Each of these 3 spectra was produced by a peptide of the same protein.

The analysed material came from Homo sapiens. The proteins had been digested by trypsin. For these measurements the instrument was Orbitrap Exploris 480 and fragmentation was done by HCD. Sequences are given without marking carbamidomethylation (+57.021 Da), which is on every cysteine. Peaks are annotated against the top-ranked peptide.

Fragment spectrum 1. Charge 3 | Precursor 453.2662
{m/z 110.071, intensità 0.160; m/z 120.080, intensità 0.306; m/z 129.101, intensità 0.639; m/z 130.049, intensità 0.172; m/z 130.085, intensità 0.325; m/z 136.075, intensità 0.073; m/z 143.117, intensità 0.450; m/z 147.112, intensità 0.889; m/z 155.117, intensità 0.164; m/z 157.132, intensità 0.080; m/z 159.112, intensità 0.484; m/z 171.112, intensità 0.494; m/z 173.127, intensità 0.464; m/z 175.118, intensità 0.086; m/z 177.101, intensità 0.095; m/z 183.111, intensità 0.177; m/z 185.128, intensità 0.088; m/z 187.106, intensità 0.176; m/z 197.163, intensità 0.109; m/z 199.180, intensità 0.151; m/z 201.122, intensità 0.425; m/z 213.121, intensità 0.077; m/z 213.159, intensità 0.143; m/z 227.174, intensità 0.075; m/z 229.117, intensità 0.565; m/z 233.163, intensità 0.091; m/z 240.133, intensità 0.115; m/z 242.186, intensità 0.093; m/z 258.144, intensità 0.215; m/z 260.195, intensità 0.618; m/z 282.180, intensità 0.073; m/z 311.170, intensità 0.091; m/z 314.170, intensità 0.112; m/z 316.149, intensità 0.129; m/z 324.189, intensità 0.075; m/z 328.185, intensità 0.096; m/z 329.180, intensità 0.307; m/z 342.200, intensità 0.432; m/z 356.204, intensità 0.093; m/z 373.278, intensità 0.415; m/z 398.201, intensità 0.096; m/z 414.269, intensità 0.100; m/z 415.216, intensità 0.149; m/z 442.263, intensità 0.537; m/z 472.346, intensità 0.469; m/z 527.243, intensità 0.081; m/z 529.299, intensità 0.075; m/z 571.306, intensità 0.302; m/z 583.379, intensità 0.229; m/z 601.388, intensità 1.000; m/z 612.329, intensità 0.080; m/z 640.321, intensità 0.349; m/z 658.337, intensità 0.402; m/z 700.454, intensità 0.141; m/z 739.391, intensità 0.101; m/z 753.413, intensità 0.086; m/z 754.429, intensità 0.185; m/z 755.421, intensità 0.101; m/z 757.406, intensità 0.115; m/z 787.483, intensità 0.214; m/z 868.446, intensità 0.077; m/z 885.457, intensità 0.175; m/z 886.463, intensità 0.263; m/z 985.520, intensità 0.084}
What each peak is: 147.112 = y1, 260.195 = y2, 373.278 = y3, 472.346 = y4, 601.388 = y5, 700.454 = y6, 787.483 = y7, 258.144 = b2, 329.180 = b3, 442.263 = b4, 571.306 = b5, 658.337 = b6, 757.406 = b7, 985.520 = b9, 129.101 = y1-H2O, 130.085 = y1-NH3, 242.186 = y2-H2O, 583.379 = y5-H2O, 240.133 = b2-H2O, 311.170 = b3-H2O, 213.121 = b4-NH3++, 640.321 = b6-H2O, 739.391 = b7-H2O, 414.269 = a4, 157.132 = internal AL-CO, 159.112 = internal SV-CO, 185.128 = internal AL, 187.106 = internal SV, 199.180 = internal LI-CO, 201.122 = internal VE-CO, 213.159 = internal VL, 227.174 = internal LI, 229.117 = internal VE, 314.170 = internal EAL, 316.149 = internal ESV, 324.189 = internal EVL-H2O, 328.185 = internal VEV, 342.200 = internal EVL, 415.216 = internal SVEV
Likeliest peptide: KEALESVEVLIK - 99%

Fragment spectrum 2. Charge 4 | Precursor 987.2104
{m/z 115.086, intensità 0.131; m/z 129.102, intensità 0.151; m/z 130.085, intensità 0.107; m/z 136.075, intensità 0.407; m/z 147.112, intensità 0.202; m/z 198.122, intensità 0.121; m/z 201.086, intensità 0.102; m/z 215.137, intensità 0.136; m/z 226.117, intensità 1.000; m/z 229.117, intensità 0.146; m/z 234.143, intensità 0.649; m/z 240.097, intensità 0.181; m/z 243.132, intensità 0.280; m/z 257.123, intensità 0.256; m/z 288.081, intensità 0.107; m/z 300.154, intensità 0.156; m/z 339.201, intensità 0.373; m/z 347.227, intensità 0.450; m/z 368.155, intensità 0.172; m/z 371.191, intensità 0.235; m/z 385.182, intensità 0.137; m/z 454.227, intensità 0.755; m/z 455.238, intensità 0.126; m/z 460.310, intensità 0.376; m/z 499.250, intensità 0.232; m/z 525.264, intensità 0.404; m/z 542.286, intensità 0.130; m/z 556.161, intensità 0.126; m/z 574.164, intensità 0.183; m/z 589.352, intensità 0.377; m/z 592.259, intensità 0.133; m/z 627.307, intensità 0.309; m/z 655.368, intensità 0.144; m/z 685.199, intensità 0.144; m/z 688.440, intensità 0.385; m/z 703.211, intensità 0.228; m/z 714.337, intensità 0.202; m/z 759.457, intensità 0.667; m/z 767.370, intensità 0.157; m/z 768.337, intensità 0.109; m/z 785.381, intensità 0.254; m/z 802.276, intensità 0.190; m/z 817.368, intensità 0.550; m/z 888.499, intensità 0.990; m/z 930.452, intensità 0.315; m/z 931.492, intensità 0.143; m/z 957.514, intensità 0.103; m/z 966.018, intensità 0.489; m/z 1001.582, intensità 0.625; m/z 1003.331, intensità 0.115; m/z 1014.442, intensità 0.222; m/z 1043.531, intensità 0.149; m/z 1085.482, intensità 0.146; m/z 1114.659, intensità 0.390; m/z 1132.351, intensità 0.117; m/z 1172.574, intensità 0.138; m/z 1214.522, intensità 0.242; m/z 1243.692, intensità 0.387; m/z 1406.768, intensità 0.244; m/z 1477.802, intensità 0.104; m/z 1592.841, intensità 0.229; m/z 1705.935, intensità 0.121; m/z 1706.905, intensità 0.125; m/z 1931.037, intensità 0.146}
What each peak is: 147.112 = y1, 234.143 = y2, 347.227 = y3, 460.310 = y4, 589.352 = y5, 759.457 = y7, 888.499 = y8, 1001.582 = y9, 1114.659 = y10, 1406.768 = y12, 1477.802 = y13, 1592.841 = y14, 1931.037 = y17, 966.018 = y17++, 243.132 = b2, 371.191 = b3, 499.250 = b4, 627.307 = b5, 714.337 = b6, 785.381 = b7, 1014.442 = b10, 1085.482 = b11, 1214.522 = b12, 129.102 = y1-H2O, 130.085 = y1-NH3, 767.370 = b7-H2O, 215.137 = a2, 198.122 = internal PQ-CO, 201.086 = internal AE, 226.117 = internal PQ, 229.117 = internal EV, 257.123 = internal QQ, 288.081 = internal GDD, 300.154 = internal IDA, 339.201 = internal PQI, 385.182 = internal QQQ, 454.227 = internal EVPQ, 525.264 = internal PQIDA, 136.075 = imm Y
Likeliest peptide: LEQQQSAGGDAEGGGDDGDEVPQIDAYELLEAVEILSK - 99%

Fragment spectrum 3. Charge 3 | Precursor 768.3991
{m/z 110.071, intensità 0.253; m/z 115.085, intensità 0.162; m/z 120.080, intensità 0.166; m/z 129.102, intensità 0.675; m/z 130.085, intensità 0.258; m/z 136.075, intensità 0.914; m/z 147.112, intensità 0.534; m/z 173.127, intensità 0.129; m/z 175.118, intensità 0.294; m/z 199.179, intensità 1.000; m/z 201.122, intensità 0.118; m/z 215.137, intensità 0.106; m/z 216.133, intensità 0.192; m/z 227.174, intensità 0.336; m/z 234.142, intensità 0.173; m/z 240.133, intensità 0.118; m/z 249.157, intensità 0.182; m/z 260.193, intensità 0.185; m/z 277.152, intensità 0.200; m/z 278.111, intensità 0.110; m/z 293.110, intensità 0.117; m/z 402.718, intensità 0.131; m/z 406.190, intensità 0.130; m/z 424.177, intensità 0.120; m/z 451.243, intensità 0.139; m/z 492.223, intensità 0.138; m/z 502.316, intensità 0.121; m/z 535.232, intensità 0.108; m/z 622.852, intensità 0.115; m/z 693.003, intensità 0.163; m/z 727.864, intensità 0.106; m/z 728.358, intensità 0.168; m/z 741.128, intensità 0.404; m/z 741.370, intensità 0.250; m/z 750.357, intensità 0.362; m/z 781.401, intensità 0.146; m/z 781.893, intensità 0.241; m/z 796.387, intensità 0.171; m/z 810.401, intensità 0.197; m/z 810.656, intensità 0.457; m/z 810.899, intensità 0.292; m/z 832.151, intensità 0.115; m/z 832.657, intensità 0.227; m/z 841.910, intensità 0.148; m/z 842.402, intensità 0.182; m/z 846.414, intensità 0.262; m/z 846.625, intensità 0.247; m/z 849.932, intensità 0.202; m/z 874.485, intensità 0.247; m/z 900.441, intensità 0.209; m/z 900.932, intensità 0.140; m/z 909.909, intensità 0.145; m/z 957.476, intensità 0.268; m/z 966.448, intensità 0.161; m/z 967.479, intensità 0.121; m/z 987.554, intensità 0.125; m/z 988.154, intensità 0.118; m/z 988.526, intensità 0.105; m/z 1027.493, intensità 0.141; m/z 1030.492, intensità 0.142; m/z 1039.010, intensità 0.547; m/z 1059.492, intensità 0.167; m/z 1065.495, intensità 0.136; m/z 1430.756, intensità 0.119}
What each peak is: 147.112 = y1, 260.193 = y2, 502.316 = y4, 874.485 = y7, 987.554 = y8, 622.852 = y10++, 1430.756 = y12, 781.401 = y13++, 849.932 = y14++, 900.441 = y15++, 957.476 = y16++, 1039.010 = y17++, 693.003 = y17+++, 227.174 = b2, 1059.492 = b9, 129.102 = y1-H2O, 130.085 = y1-NH3, 1030.492 = y17-NH3++, 199.179 = a2, 110.071 = imm H, 136.075 = imm Y
Likeliest peptide: LIYNTHMADEKLEKDEIIK - 99%

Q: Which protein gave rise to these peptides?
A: Cytoskeleton-associated protein 5 (CKAP5, Q14008).